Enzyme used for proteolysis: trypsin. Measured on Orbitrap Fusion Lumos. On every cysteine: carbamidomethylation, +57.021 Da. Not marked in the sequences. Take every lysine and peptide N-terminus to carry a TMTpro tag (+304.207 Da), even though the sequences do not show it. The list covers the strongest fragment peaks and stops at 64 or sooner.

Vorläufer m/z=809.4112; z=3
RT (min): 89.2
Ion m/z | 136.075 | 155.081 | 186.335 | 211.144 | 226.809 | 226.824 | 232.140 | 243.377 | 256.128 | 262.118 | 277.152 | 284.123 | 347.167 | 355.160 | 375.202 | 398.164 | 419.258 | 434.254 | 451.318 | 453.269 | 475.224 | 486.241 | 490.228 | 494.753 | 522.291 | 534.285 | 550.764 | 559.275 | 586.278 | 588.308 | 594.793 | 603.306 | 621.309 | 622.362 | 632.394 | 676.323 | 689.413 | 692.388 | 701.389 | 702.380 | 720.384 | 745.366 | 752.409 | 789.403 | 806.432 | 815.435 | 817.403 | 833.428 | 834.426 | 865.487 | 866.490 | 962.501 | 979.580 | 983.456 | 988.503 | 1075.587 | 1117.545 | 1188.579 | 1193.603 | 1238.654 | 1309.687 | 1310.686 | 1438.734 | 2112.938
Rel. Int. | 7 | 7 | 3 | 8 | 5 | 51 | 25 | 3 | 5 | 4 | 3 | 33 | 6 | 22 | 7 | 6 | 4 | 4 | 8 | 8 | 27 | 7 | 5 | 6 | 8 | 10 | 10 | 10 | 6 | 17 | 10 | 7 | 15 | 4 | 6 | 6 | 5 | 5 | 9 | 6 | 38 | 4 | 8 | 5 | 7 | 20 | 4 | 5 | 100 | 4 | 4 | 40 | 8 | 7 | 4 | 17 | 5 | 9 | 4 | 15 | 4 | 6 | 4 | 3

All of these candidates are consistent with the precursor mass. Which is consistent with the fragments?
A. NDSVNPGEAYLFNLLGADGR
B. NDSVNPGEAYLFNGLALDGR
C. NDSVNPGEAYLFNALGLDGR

A, sequence NDSVNPGEAYLFNLLGADGR.

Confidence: very strong, 99%
Ions assigned: 834.43 b5; 962.50 y9; 720.38 b4; 284.12 internal-PGE; 475.22 y5; 232.14 y2; 355.16 internal-PGEA; 815.44 y8; 588.31 y6; 1075.59 y10; 1238.65 y11; 621.31 b3; 534.29 b2; 701.39 y7; 1188.58 b9; 136.08 Imm-Y; 155.08 internal-PG; 806.43 a5; 603.31 b3-H2O; 375.20 internal-LFN; 702.38 b4-H2O; 398.16 internal-NPGE; 1310.69 y12 isotope; 347.17 y3; 1117.55 b8; 692.39 a4; 1438.73 y13; 1309.69 y12; 817.40 b5-NH3; 262.12 internal-FN; 988.50 b7; 419.26 b1; 277.15 internal-YL